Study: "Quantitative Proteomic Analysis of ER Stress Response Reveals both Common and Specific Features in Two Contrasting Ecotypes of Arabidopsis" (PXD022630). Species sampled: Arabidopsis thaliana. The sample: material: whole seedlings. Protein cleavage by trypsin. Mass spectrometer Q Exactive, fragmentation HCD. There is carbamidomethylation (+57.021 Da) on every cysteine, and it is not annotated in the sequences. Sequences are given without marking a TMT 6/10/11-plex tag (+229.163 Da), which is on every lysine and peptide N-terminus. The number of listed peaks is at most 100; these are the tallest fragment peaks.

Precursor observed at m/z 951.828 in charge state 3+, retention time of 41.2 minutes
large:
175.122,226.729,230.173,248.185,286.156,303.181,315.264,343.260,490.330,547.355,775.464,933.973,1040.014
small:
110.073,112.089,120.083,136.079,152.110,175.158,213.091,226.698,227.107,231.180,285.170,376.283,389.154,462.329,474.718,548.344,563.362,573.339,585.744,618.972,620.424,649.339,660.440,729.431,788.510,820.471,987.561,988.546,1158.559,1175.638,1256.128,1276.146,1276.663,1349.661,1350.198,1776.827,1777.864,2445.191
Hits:
#1 LFGIDPDSTIQYVENRPFNDQR: 0.90
Mods: only the fixed ones; Calculated monoisotopic mass: 2852.4296 Da; Intensity explained: 67%; Cleavages seen: 9 of 21; Residues the ladder does not order: P6-D7, S8-T9, I10-D20
Explained peaks: immonium R-NH3 = 112.089, immonium F = 120.083, immonium Y = 136.079, y1 = 175.122, internal DP = 213.091, tag ion = 230.173, tag ion iso1 = 231.180, y2-H2O = 285.170, y2-NH3 = 286.156, y2 = 303.181, a1 = 315.264, b1 = 343.260, a2 = 462.329, b2 = 490.330, b3 = 547.355, b4 = 660.440, b5 = 775.464, y15^2 = 933.973, b7 = 987.561, y17^2 = 1040.014, y9-NH3 = 1158.559, b9 = 1175.638, y21^2 = 1256.128, b20^2 = 1276.146, b20^2 iso1 = 1276.663